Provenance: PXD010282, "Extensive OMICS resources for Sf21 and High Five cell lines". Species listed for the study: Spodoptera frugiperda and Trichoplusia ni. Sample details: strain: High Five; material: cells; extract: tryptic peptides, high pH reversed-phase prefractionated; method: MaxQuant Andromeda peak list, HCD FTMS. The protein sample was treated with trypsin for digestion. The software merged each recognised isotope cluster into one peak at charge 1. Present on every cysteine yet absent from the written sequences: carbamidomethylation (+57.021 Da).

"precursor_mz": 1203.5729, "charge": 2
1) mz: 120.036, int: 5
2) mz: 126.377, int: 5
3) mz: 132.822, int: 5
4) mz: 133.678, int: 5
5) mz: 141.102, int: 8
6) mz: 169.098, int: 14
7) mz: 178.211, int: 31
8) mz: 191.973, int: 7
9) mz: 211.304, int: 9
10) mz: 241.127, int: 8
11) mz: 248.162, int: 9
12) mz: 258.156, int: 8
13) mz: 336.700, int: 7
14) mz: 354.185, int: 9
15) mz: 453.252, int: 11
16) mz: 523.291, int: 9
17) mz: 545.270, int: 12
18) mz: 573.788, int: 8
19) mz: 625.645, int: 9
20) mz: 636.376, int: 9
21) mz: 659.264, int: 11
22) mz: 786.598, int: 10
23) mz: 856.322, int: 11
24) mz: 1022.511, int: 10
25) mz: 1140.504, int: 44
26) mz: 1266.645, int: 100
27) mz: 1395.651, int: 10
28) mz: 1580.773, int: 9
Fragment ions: y11 (1266.645), b13 (1140.504), b2 (169.098), b6 (453.252), y9 (1022.511), y14 (1580.773), y4 (523.291), y2 (248.162), y5 (636.376), a2 (141.102)
Best candidate: PAVGGAGGMQNAEPFGEEALQFTK
Certainty: 0.90
Modifications: none | Formula: C105H160N28O35S | Explained intensity: 57% | Bond coverage: 8 of 23 | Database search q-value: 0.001 | Observed mass: 2405.131 Da | Stretches of unproven order: P1-A2, V3-A6, G7-Q10, N11-E13, P14-F15, G16-A19, Q21-F22, T23-K24